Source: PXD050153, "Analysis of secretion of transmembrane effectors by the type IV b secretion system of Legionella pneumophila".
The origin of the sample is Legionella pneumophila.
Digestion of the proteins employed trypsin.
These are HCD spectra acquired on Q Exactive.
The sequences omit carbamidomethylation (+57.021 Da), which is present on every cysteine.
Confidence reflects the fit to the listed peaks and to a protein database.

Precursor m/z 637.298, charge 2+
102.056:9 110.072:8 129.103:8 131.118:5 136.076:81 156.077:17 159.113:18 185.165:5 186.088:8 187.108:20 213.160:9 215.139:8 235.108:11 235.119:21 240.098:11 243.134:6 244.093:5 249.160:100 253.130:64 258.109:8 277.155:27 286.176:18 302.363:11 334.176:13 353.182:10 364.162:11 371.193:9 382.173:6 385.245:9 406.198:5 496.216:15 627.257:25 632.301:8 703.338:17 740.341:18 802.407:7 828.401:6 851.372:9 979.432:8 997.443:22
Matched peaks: y1 at 156.077 | y2 at 253.130 | y3 at 382.173 | y4 at 496.216 | y5 at 627.257 | y6 at 740.341 | y8 at 997.443 | b2 at 277.155 | b3 at 406.198 | y2-H2O at 235.119 | y3-H2O at 364.162 | y7-NH3 at 851.372 | y8-H2O at 979.432 | a2 at 249.160 | internal-IE-CO at 215.139 | internal-EQ-H2O at 240.098 | internal-IE at 243.134 | internal-NE at 244.093 | internal-EQ at 258.109 | internal-IEQ-H2O at 353.182 | internal-IEQ at 371.193 | immonium E at 102.056 | immonium H at 110.072 | immonium Y at 136.076
Peptide: YIEQLMNEPH
How sure: 99%
Monoisotopic mass: 1272.5809 Da; Share of listed intensity explained: 74%; Cleavages seen: 8 of 9; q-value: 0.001; Observed mass: 1272.581 Da